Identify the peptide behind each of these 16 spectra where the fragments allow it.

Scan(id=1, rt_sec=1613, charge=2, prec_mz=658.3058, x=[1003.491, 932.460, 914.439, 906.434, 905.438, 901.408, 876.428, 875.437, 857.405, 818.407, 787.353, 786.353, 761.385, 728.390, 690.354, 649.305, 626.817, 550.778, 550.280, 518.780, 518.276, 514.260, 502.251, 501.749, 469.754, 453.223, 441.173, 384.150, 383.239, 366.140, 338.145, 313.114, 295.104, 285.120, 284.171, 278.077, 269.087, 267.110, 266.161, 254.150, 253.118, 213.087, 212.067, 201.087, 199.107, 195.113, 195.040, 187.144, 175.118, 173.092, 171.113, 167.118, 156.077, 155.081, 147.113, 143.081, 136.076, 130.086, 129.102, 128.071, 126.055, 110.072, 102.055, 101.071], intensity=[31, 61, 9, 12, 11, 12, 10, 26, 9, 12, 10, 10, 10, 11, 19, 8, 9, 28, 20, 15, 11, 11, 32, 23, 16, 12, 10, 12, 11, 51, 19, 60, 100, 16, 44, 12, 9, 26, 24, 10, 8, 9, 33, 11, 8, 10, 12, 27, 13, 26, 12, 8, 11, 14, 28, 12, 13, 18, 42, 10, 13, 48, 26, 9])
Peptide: N(-17.03)NTAGGGAGSYVHK (0.35) or NN(-17.03)TAGGGAGSYVHK (0.35)
Peak annotations (first sequence):
m/z 147.11: y1
m/z 284.17: y2
m/z 383.24: y3
m/z 690.35: y6
m/z 761.39: y7
m/z 818.41: y8
m/z 875.44: y9
m/z 932.46: y10
m/z 1003.49: y11
m/z 502.25: y11^2+
m/z 212.07: b2
m/z 313.11: b3
m/z 384.15: b4
m/z 441.17: b5
m/z 129.10: y1-H2O
m/z 130.09: y1-NH3
m/z 266.16: y2-H2O
m/z 914.44: y10-H2O
m/z 195.04: b2-NH3
m/z 295.10: b3-H2O
m/z 366.14: b4-H2O
m/z 285.12: a3
m/z 649.31: p-H2O^2+
m/z 155.08: int TA-H2O
m/z 173.09: int TA
m/z 110.07: imm(H)
m/z 136.08: imm(Y)

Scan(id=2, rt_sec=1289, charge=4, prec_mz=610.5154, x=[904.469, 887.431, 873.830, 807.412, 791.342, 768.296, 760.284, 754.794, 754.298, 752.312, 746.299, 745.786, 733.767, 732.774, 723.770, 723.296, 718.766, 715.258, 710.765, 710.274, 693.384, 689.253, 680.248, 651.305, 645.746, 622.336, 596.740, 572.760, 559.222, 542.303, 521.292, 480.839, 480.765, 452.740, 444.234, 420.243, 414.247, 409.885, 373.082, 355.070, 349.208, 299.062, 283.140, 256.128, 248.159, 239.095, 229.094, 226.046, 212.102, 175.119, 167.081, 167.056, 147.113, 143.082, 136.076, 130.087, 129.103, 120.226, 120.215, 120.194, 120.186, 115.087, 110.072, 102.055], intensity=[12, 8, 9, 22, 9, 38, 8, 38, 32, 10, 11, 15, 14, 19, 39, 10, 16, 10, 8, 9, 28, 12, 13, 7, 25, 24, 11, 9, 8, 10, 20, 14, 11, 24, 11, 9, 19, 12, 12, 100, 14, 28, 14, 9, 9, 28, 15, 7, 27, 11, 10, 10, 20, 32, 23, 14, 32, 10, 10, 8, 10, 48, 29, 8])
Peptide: AANNAAGHGSNATDSSAPNATTATTK plus a calcium ion in place of two protons (+37.947 Da), site not determined (0.90)
Peak annotations:
m/z 147.11: y1
m/z 248.16: y2
m/z 349.21: y3
m/z 420.24: y4
m/z 521.29: y5
m/z 622.34: y6
m/z 693.38: y7
m/z 807.41: y8
m/z 904.47: y9
m/z 452.74: y9^2+
m/z 143.08: b2
m/z 645.75: b14^2+
m/z 689.25: b15^2+
m/z 732.77: b16^2+
m/z 768.30: b17^2+
m/z 873.83: b19^2+
m/z 129.10: y1-H2O
m/z 130.09: y1-NH3
m/z 887.43: y9-NH3
m/z 444.23: y9-NH3^2+
m/z 680.25: b15-H2O^2+
m/z 723.77: b16-H2O^2+
m/z 115.09: a2
m/z 212.10: int PN
m/z 229.09: int NN
m/z 256.13: int SAP
m/z 283.14: int APN
m/z 110.07: imm(H)

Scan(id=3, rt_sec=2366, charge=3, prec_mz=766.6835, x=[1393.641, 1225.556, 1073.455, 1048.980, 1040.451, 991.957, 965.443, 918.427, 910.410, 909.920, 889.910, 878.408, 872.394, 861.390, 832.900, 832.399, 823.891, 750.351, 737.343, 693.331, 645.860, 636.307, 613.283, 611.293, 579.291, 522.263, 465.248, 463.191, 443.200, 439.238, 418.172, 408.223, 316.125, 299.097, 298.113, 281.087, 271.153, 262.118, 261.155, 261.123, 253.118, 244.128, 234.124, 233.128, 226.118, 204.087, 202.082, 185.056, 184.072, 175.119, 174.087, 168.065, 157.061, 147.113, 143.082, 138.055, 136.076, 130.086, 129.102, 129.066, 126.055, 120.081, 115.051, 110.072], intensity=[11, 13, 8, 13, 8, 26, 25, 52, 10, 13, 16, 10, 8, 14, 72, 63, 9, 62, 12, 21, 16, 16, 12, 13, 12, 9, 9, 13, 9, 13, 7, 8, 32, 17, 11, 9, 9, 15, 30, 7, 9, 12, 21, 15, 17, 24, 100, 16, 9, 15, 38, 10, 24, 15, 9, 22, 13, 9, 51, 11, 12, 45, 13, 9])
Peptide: NSNFGN(+0.98)NRPAPYSQGGGGGGFNK (0.95)
Peak annotations:
m/z 147.11: y1
m/z 261.16: y2
m/z 408.22: y3
m/z 465.25: y4
m/z 233.13: y4^2+
m/z 522.26: y5
m/z 579.29: y6
m/z 636.31: y7
m/z 693.33: y8
m/z 750.35: y9
m/z 878.41: y10
m/z 965.44: y11
m/z 1225.56: y13
m/z 613.28: y13^2+
m/z 1393.64: y15
m/z 832.40: y17^2+
m/z 889.91: y18^2+
m/z 918.43: y19^2+
m/z 991.96: y20^2+
m/z 1048.98: y21^2+
m/z 202.08: b2
m/z 316.13: b3
m/z 463.19: b4
m/z 129.10: y1-H2O
m/z 130.09: y1-NH3
m/z 244.13: y2-NH3
m/z 861.39: y10-NH3
m/z 823.89: y17-NH3^2+
m/z 909.92: y19-NH3^2+
m/z 184.07: b2-H2O
m/z 185.06: b2-NH3
m/z 298.11: b3-H2O
m/z 299.10: b3-NH3
m/z 174.09: a2
m/z 115.05: int GG
m/z 234.12: int NF-CO
m/z 261.12: int PY
m/z 262.12: int NF
m/z 271.15: int NR
m/z 439.24: int NRPA
m/z 443.20: int GN(+0.98)NR
m/z 120.08: imm(F)
m/z 136.08: imm(Y)
m/z 832.90: y17^2+ 13C

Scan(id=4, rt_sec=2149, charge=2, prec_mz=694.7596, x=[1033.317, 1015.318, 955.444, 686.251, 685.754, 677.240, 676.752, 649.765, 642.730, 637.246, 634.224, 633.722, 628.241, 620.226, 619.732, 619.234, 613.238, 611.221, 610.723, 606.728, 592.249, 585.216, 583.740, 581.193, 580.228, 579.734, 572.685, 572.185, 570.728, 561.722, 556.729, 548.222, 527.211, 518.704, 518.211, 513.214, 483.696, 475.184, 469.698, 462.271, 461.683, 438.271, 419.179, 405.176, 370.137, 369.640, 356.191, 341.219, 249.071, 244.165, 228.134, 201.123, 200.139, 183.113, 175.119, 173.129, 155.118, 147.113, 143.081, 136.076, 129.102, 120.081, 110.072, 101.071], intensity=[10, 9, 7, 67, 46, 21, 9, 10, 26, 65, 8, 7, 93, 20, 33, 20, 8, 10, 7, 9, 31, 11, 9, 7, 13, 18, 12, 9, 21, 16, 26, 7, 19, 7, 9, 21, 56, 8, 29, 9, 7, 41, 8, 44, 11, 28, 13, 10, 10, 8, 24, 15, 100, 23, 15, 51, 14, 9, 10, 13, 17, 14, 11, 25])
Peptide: no reliable match

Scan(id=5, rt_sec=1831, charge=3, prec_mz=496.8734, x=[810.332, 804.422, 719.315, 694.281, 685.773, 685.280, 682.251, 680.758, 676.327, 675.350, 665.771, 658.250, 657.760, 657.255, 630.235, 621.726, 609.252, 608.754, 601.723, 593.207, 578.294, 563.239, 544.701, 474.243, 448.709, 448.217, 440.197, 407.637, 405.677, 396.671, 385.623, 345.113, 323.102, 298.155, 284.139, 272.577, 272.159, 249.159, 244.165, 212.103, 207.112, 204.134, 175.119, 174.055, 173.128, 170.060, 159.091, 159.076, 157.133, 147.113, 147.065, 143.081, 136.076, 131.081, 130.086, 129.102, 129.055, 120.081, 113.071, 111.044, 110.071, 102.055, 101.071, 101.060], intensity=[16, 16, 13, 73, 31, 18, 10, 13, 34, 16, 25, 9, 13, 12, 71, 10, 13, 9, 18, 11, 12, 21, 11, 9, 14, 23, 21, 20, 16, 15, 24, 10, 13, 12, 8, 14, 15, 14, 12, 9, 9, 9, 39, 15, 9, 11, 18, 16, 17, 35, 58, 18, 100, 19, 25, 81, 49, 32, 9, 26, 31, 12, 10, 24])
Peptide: unidentified

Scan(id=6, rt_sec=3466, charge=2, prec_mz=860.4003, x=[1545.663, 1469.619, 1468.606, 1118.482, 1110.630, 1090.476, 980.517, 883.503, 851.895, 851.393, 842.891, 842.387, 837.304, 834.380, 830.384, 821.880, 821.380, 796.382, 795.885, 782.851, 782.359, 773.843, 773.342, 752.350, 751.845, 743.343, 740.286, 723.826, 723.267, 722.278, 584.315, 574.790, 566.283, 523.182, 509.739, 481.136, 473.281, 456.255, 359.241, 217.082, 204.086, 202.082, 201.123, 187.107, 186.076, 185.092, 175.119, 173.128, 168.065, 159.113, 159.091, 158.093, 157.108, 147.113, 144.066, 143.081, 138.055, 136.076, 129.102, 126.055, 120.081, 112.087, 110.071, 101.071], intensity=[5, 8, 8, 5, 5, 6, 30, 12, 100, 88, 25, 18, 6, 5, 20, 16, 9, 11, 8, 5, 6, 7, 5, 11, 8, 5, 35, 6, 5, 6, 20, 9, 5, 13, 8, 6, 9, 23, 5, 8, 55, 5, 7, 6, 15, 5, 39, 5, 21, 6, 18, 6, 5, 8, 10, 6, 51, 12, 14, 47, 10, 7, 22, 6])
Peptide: EANQEINPALENLAR with a calcium ion in place of two protons (+37.947 Da) (unlocalised) (0.90)
Peak annotations:
m/z 175.12: y1
m/z 359.24: y3
m/z 473.28: y4
m/z 883.50: y8
m/z 1110.63: y10
m/z 481.14: b4
m/z 723.27: b6
m/z 837.30: b7
m/z 1118.48: b10
m/z 157.11: y1-H2O
m/z 158.09: y1-NH3
m/z 456.26: y4-NH3
m/z 584.32: y5-H2O
m/z 980.52: y9-NH3
m/z 851.39: p-H2O^2+
m/z 851.90: p-NH3^2+
m/z 101.07: imm(Q)
m/z 112.09: imm(R-NH3)

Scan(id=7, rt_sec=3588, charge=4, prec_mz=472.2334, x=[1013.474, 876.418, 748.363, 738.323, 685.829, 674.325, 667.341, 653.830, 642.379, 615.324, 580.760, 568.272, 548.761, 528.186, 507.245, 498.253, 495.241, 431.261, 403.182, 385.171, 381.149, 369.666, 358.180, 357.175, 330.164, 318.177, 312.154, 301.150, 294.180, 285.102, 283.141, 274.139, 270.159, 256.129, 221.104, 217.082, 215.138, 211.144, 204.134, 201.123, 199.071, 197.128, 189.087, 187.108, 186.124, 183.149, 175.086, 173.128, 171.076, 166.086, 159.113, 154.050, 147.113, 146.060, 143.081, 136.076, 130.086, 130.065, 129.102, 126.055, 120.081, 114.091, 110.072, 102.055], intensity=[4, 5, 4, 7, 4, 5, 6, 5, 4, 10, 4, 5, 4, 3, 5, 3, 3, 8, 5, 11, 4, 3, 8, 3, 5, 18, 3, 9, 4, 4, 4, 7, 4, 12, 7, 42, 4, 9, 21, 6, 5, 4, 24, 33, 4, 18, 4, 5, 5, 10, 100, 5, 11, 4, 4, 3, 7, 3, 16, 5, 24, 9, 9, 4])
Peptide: SVSELPIM(+15.99)HQDW(+15.99)LNGK (0.75)
Peak annotations:
m/z 147.11: y1
m/z 204.13: y2
m/z 318.18: y3
m/z 431.26: y4
m/z 748.36: y6
m/z 876.42: y7
m/z 1013.47: y8
m/z 507.25: y8^2+
m/z 580.76: y9^2+
m/z 685.83: y11^2+
m/z 187.11: b2
m/z 274.14: b3
m/z 403.18: b4
m/z 129.10: y1-H2O
m/z 130.09: y1-NH3
m/z 186.12: y2-H2O
m/z 301.15: y3-NH3
m/z 548.76: y9-CH4SO^2+
m/z 653.83: y11-CH4SO^2+
m/z 256.13: b3-H2O
m/z 385.17: b4-H2O
m/z 498.25: b5-H2O
m/z 159.11: a2
m/z 183.15: int LP-CO
m/z 189.09: int SE-CO
m/z 199.07: int SE-H2O
m/z 211.14: int LP
m/z 217.08: int SE
m/z 285.10: int M(+15.99)H
m/z 312.15: int SEL-H2O
m/z 330.16: int SEL
m/z 358.18: int PIM(+15.99)
m/z 381.15: int HQD
m/z 495.24: int PIM(+15.99)H
m/z 528.19: int M(+15.99)HQD
m/z 738.32: int PIM(+15.99)HQD
m/z 102.06: imm(E)
m/z 110.07: imm(H)

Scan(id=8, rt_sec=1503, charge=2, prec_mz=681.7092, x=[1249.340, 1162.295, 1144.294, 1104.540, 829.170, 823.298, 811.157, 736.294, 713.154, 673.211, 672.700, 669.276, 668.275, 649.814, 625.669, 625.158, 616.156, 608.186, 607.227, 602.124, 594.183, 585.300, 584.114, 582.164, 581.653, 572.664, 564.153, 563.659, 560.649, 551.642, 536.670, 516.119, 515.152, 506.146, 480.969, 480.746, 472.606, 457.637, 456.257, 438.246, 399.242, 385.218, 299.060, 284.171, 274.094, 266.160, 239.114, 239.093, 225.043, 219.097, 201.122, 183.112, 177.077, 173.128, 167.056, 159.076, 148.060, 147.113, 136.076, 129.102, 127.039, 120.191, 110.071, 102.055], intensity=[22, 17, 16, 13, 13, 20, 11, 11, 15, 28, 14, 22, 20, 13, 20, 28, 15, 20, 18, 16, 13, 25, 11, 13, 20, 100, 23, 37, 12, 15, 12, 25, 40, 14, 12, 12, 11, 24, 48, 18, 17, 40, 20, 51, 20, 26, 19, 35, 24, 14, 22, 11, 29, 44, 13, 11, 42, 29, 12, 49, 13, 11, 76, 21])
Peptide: ISSNDDEDDDAE with a calcium ion in place of two protons (+37.947 Da) (unlocalised) (0.40)
Peak annotations:
m/z 148.06: y1
m/z 219.10: y2
m/z 602.12: y5
m/z 1162.30: y10
m/z 201.12: b2
m/z 584.11: y5-H2O
m/z 713.15: y6-H2O
m/z 1144.29: y10-H2O
m/z 183.11: b2-H2O
m/z 173.13: a2
m/z 672.70: p-H2O^2+
m/z 102.06: imm(E)

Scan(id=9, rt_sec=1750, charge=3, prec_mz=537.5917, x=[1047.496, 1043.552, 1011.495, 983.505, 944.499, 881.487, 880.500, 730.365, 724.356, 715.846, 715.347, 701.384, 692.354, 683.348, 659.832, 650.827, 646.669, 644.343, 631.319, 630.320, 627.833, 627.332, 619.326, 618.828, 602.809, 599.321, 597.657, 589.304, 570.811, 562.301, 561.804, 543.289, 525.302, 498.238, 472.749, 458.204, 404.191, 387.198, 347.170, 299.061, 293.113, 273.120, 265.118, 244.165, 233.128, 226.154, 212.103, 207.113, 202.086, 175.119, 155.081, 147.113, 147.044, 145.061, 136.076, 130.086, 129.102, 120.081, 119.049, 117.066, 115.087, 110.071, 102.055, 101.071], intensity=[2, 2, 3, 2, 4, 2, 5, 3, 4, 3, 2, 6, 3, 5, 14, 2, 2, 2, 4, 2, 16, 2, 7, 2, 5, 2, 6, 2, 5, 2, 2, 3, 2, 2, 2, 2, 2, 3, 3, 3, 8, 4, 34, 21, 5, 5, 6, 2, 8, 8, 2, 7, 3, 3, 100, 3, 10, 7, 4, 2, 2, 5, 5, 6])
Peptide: YEGGPYGQR(+14.02)PM(+15.99)TPK (0.80)
Peak annotations:
m/z 147.11: y1
m/z 244.17: y2
m/z 589.30: y5
m/z 944.50: y8
m/z 472.75: y8^2+
m/z 602.81: y10^2+
m/z 631.32: y11^2+
m/z 659.83: y12^2+
m/z 724.36: y13^2+
m/z 293.11: b2
m/z 129.10: y1-H2O
m/z 130.09: y1-NH3
m/z 226.15: y2-H2O
m/z 525.30: y5-CH4SO
m/z 880.50: y8-CH4SO
m/z 570.81: y10-CH4SO^2+
m/z 599.32: y11-CH4SO^2+
m/z 627.83: y12-CH4SO^2+
m/z 650.83: y12-H2O^2+
m/z 692.35: y13-CH4SO^2+
m/z 715.35: y13-H2O^2+
m/z 715.85: y13-NH3^2+
m/z 265.12: a2
m/z 155.08: int GP
m/z 212.10: int GGP
m/z 101.07: imm(Q)
m/z 102.06: imm(E)
m/z 136.08: imm(Y)

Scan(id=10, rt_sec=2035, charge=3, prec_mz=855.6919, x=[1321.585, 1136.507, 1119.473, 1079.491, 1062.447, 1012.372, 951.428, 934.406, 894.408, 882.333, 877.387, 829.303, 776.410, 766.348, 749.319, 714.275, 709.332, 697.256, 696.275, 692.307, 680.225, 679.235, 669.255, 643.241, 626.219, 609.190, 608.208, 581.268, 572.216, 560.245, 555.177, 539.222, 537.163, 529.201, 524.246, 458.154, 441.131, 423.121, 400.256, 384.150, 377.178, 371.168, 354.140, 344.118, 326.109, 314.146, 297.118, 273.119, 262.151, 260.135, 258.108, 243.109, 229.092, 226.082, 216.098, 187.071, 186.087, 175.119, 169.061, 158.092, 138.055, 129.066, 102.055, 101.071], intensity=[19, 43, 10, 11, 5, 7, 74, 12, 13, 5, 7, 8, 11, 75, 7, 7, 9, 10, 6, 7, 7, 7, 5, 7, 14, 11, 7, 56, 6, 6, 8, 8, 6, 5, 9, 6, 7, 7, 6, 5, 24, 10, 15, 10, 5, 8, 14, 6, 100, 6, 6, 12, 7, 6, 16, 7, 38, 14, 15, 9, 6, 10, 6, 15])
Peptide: GGGGN(+0.98)NNAADAESQGQGQGQGQGFDSR (0.85) or GGGGNN(+0.98)NAADAESQGQGQGQGQGFDSR (0.10)
Peak annotations (first sequence):
m/z 175.12: y1
m/z 262.15: y2
m/z 377.18: y3
m/z 524.25: y4
m/z 581.27: y5
m/z 709.33: y6
m/z 766.35: y7
m/z 894.41: y8
m/z 951.43: y9
m/z 1079.49: y10
m/z 1136.51: y11
m/z 1321.59: y13
m/z 229.09: b4
m/z 344.12: b5
m/z 643.24: b8
m/z 714.28: b9
m/z 829.30: b10
m/z 158.09: y1-NH3
m/z 692.31: y6-NH3
m/z 749.32: y7-NH3
m/z 877.39: y8-NH3
m/z 934.41: y9-NH3
m/z 1062.45: y10-NH3
m/z 1119.47: y11-NH3
m/z 560.25: y11-NH3^2+
m/z 326.11: b5-H2O
m/z 441.13: b6-NH3
m/z 555.18: b7-NH3
m/z 626.22: b8-NH3
m/z 696.28: b9-H2O
m/z 697.26: b9-NH3
m/z 882.33: b11-H2O
m/z 1012.37: b12-NH3
m/z 186.09: int NA
m/z 187.07: int AD
m/z 216.10: int SQ
m/z 243.11: int GQG
m/z 258.11: int AAD
m/z 273.12: int SQG
m/z 314.15: int QGQ
m/z 371.17: int NNAA
m/z 101.07: imm(Q)
m/z 102.06: imm(E)

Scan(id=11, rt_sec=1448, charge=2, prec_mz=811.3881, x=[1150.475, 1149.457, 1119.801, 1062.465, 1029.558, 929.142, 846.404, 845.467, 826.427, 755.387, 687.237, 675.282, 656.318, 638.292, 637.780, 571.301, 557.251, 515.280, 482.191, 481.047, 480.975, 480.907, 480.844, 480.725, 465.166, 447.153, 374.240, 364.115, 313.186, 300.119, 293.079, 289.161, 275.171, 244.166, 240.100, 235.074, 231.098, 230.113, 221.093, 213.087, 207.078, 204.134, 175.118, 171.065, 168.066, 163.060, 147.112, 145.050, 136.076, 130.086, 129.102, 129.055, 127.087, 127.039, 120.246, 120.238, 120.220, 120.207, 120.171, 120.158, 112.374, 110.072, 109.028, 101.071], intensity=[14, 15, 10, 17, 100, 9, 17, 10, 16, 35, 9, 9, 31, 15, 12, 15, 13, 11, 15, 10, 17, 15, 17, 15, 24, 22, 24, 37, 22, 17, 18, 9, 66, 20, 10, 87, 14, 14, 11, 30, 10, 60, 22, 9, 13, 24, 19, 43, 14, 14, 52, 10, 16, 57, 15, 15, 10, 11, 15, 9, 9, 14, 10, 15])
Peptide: AM(+31.99)ETQPSKEDVVAGK (0.90)
Peak annotations:
m/z 147.11: y1
m/z 204.13: y2
m/z 275.17: y3
m/z 374.24: y4
m/z 845.47: y8
m/z 1029.56: y10
m/z 515.28: y10^2+
m/z 235.07: b2
m/z 364.12: b3
m/z 465.17: b4
m/z 1149.46: b10
m/z 129.10: y1-H2O
m/z 130.09: y1-NH3
m/z 571.30: y6-NH3
m/z 447.15: b4-H2O
m/z 207.08: a2
m/z 313.19: int PSK
m/z 557.25: int PSKED
m/z 101.07: imm(Q)

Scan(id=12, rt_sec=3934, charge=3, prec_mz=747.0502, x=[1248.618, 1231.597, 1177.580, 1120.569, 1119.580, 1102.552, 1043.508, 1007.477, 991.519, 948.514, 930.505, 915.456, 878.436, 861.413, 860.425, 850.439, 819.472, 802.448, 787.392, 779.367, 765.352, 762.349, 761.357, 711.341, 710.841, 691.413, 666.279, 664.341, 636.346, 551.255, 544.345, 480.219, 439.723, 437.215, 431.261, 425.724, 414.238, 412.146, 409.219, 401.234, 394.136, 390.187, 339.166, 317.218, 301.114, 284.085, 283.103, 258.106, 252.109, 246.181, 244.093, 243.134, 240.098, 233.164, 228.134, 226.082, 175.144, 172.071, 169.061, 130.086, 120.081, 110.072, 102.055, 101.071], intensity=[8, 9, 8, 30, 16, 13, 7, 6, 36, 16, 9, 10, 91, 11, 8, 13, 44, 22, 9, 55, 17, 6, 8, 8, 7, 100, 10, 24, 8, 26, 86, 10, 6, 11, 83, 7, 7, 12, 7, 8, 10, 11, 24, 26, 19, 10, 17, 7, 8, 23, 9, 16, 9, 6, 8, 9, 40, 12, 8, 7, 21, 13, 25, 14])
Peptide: VKALEAEVLQLTEDLASSER and a potassium ion in place of a proton (+37.956 Da), position not fixed by the fragments (0.40)
Peak annotations:
m/z 1007.48: y9
m/z 1248.62: y11
m/z 779.37: b7
m/z 390.19: b7^2+
m/z 878.44: b8
m/z 439.72: b8^2+
m/z 991.52: b9
m/z 1119.58: b10
m/z 1231.60: y11-NH3
m/z 761.36: b7-H2O
m/z 762.35: b7-NH3
m/z 860.43: b8-H2O
m/z 861.41: b8-NH3
m/z 1102.55: b10-NH3
m/z 850.44: a8
m/z 480.22: int KALE(+37.96)
m/z 101.07: imm(Q)
m/z 102.06: imm(E)

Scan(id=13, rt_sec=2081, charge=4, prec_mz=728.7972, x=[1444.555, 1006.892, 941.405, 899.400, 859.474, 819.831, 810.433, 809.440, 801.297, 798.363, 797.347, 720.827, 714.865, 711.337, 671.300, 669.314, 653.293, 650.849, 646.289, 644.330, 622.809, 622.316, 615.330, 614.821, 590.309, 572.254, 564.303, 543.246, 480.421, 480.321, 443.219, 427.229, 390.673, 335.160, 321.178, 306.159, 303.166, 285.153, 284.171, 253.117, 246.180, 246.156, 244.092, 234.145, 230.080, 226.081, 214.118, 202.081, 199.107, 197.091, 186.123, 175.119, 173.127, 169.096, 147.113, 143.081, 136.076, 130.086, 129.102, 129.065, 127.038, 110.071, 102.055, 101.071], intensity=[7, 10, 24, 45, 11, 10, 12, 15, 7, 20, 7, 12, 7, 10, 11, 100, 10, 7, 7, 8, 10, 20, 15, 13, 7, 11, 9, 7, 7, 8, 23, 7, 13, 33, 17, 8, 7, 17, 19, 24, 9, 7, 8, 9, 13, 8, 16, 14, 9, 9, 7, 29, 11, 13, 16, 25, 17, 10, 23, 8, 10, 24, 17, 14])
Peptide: GGHDNWNN(+0.98)GQNEEQDDSITEPEHMR via the M+2 peak (0.55) or GGHDNWN(+0.98)NGQNEEQDDSITEPEHMR via the M+2 peak (0.10) or GGHDN(+0.98)WNNGQNEEQDDSITEPEHMR via the M+2 peak (0.10) or GGHDNWNNGQN(+0.98)EEQDDSITEPEHMR via the M+2 peak (0.10)
Peak annotations (first sequence):
m/z 175.12: y1
m/z 306.16: y2
m/z 443.22: y3
m/z 572.25: y4
m/z 669.31: y5
m/z 335.16: y5^2+
m/z 798.36: y6
m/z 899.40: y7
m/z 390.67: y6-H2O^2+
m/z 101.07: imm(Q)
m/z 102.06: imm(E)
m/z 110.07: imm(H)

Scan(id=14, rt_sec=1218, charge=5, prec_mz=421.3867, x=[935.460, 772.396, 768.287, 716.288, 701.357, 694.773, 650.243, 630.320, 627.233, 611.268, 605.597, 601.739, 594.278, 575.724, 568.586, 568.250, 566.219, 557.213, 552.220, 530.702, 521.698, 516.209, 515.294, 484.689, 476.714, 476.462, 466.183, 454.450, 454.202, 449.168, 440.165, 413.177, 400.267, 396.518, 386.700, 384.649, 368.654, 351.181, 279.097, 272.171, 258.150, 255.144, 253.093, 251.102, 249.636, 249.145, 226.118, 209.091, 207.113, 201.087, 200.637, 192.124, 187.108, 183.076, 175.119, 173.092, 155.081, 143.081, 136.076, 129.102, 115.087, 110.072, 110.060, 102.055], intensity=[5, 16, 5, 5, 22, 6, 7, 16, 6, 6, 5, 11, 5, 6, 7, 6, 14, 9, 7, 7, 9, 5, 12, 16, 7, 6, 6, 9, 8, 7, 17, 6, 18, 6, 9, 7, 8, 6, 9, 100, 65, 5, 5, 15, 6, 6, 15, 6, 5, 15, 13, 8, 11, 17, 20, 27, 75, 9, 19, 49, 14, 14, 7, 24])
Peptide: EAAEEDRN(+0.98)HDYAADDKPR (0.70) or EAAEEDR(+0.98)NHDYAADDKPR (0.20) or EAAEEDRNHDYAADDKPR via the M+1 peak (0.05)
Peak annotations (first sequence):
m/z 175.12: y1
m/z 272.17: y2
m/z 400.27: y3
m/z 200.64: y3^2+
m/z 515.29: y4
m/z 258.15: y4^2+
m/z 630.32: y5
m/z 701.36: y6
m/z 351.18: y6^2+
m/z 772.40: y7
m/z 386.70: y7^2+
m/z 935.46: y8
m/z 594.28: y10^2+
m/z 396.52: y10^3+
m/z 568.25: y14^3+
m/z 611.27: y15^3+
m/z 201.09: b2
m/z 255.14: y2-NH3
m/z 192.12: y3-NH3^2+
m/z 249.15: y4-H2O^2+
m/z 249.64: y4-NH3^2+
m/z 183.08: b2-H2O
m/z 627.23: b6-H2O
m/z 575.72: b10-H2O^2+
m/z 102.06: a1
m/z 173.09: a2
m/z 115.09: int AA-CO
m/z 143.08: int AA
m/z 251.10: int DY-CO
m/z 253.09: int N(+0.98)H
m/z 279.10: int DY
m/z 110.07: imm(H)
m/z 136.08: imm(Y)
m/z 568.59: y14^3+ 13C

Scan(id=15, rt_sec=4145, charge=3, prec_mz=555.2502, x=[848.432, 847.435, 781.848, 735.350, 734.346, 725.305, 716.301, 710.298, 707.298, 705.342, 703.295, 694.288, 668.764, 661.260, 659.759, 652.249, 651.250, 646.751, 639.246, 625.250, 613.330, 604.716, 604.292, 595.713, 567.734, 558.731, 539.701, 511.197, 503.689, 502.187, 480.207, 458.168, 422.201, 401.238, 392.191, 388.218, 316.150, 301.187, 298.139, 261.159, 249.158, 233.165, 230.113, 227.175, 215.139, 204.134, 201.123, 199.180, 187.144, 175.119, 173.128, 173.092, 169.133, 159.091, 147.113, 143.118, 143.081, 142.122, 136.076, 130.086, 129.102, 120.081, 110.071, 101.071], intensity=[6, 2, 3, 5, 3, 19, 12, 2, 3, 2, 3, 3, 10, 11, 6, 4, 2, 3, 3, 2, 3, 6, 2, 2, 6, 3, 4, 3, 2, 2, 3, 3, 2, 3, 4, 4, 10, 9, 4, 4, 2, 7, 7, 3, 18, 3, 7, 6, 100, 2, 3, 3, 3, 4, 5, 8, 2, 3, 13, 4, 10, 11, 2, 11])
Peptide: TLLSDIYDTSESPGK with a calcium ion in place of two protons (+37.947 Da); the site is not settled (0.90)
Peak annotations:
m/z 147.11: y1
m/z 204.13: y2
m/z 301.19: y3
m/z 388.22: y4
m/z 604.29: y6
m/z 705.34: y7
m/z 511.20: y9^2+
m/z 567.73: y10^2+
m/z 625.25: y11^2+
m/z 668.76: y12^2+
m/z 725.31: y13^2+
m/z 781.85: y14^2+
m/z 215.14: b2
m/z 129.10: y1-H2O
m/z 130.09: y1-NH3
m/z 502.19: y9-H2O^2+
m/z 558.73: y10-H2O^2+
m/z 659.76: y12-H2O^2+
m/z 716.30: y13-H2O^2+
m/z 187.14: a2
m/z 173.13: int LS-CO
m/z 199.18: int LL-CO
m/z 201.12: int LS
m/z 227.18: int LL
m/z 298.14: int LSD-H2O
m/z 316.15: int LSD
m/z 136.08: imm(Y)

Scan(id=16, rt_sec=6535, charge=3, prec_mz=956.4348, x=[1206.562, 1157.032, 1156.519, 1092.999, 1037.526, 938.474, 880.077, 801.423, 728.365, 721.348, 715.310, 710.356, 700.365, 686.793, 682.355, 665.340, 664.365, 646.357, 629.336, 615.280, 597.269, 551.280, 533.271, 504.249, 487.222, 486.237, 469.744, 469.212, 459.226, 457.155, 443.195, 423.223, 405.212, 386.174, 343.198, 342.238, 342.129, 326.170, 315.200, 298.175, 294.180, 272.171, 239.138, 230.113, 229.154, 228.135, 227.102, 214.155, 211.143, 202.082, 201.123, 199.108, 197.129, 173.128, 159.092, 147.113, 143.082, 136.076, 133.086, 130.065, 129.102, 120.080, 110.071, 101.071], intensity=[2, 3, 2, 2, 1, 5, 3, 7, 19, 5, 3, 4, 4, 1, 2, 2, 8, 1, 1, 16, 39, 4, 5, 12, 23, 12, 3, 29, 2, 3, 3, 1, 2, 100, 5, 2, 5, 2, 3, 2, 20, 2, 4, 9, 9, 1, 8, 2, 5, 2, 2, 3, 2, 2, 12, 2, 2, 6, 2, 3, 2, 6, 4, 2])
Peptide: DDPEVQFSWFVDDVEVHTAQTQPR + a sodium ion in place of a proton (+21.982 Da) (site open) (0.40)
Peak annotations:
m/z 272.17: y2
m/z 629.34: y5
m/z 700.37: y6
m/z 801.42: y7
m/z 938.47: y8
m/z 469.74: y8^2+
m/z 1156.52: y19^2+
m/z 457.16: b4
m/z 682.36: y6-H2O
m/z 101.07: imm(Q)
m/z 110.07: imm(H)
m/z 120.08: imm(F)
m/z 159.09: imm(W)

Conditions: This sample is of Drosophila melanogaster origin. Enzyme used for proteolysis: trypsin. How were the spectra acquired? On Q Exactive, using HCD.